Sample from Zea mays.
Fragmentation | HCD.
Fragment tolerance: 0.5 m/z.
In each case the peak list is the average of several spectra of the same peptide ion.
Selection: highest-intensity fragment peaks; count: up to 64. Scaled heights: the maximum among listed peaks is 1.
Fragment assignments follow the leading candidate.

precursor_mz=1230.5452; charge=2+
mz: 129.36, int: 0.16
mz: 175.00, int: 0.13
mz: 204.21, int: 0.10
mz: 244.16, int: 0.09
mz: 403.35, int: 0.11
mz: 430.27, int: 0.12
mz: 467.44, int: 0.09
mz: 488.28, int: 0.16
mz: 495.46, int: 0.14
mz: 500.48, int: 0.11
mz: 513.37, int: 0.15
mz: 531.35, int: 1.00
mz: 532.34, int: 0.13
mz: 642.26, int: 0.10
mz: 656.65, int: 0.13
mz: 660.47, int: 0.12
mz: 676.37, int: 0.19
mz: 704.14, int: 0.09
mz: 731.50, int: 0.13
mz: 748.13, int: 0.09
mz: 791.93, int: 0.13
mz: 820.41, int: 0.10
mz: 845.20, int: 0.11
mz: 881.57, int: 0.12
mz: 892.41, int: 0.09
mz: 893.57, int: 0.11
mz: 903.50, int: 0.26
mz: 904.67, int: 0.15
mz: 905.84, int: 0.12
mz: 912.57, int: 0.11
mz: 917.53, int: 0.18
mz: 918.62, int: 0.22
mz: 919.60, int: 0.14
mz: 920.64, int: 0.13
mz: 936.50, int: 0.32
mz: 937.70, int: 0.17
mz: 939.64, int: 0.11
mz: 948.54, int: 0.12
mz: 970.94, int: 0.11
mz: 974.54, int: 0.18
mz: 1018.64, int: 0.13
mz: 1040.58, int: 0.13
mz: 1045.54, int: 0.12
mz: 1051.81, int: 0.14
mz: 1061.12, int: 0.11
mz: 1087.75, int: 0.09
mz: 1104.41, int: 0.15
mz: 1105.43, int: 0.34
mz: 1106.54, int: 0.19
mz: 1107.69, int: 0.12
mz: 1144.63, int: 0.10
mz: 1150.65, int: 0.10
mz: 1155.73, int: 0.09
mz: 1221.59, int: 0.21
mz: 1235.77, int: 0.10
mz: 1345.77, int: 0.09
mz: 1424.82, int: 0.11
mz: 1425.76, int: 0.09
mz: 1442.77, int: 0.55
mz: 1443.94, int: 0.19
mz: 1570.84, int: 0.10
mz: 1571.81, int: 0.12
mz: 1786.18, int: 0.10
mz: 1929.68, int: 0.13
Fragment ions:
531.35	y5+
660.47	y6+
731.50	y7+
917.53	y9+
974.54	y10+
1045.54	y11+
1144.63	y12+
1345.77	y14+
1442.77	y15+
1570.84	y16+
1051.81	y21++
244.16	b3+
430.27	b5+
676.37	b7+
1018.64	b10+
513.37	y5-H2O+
1424.82	y15-H2O+
1221.59	parent-H2O++
532.34	y5+ isotope
1443.94	y15+ isotope
1571.81	y16+ isotope
Best candidate: ADGDAMDVDKPSNVAGGEAEPGTEK, probability 99%
Modifications: none | Elemental formula: C99H158N28O43S | Calculated mass: 2459.0758 Da | Share of listed intensity explained: 42%